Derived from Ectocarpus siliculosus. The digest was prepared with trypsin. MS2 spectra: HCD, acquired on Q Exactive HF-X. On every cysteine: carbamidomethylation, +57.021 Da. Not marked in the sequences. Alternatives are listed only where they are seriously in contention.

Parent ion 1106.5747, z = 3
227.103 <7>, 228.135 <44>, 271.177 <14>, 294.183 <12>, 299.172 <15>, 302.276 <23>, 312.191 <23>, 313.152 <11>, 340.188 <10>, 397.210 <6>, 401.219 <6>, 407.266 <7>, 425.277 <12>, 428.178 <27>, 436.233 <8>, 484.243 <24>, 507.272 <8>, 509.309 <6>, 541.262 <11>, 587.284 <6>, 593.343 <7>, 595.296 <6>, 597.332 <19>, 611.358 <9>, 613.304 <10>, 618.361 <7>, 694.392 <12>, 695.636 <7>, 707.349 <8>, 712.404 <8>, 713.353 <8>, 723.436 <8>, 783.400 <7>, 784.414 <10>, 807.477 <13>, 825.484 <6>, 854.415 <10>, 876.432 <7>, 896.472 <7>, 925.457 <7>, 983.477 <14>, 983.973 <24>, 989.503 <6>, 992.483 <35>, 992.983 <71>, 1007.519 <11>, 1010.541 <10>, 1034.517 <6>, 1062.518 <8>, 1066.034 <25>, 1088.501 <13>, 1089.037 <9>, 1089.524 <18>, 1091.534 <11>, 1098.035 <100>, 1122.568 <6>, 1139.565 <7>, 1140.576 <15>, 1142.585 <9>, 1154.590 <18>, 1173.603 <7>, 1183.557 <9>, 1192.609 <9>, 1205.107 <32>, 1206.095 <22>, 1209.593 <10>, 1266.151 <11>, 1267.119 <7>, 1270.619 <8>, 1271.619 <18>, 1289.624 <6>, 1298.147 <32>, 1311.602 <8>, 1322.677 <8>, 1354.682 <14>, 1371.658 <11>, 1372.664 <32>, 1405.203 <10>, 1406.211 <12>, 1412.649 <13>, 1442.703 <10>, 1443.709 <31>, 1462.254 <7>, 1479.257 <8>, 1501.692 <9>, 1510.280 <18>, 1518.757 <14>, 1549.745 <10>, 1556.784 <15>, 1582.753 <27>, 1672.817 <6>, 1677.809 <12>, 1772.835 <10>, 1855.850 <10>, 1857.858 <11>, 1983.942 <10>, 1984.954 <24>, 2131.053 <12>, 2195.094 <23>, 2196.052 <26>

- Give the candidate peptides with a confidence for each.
  VAGAPLTLWTIPEISSVGLTEEQAFAEGM(ox)RK - confident

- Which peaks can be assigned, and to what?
  y20^2 at 1098.035, b3 at 228.135, y22^2 at 1205.107, y23^2 at 1298.147, y14 at 1582.753, y20-CH4SO^2 at 1066.034, int. PLT at 312.191, y21^2 at 1154.590, y20-NH3^2 at 1089.524, y27^2 at 1510.280, b4 at 299.172, a4 at 271.177, y24^2 at 1354.682, y14-CH4SO at 1518.757, y12 at 1412.649, int. PLTL at 425.277, int. PLT-H2O at 294.183, y23-CH4SO^2 at 1266.151, y25^2 at 1405.203, y7 at 854.415, int. IPE at 340.188, int. PLTLW at 611.358, y20-H2O^2 at 1089.037, y24-CH4SO^2 at 1322.677, b8 at 723.436, y11 at 1311.602, int. PLTLWT at 712.404, y6 at 707.349, y4 at 507.272, y8 at 925.457, b6 at 509.309, int. TLW at 401.219, y23-NH3^2 at 1289.624

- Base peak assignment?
  m/z 1098.035 = y20^2; the last 20 residues (PEISSVGLTEEQAFAEGMRK), charge 2+.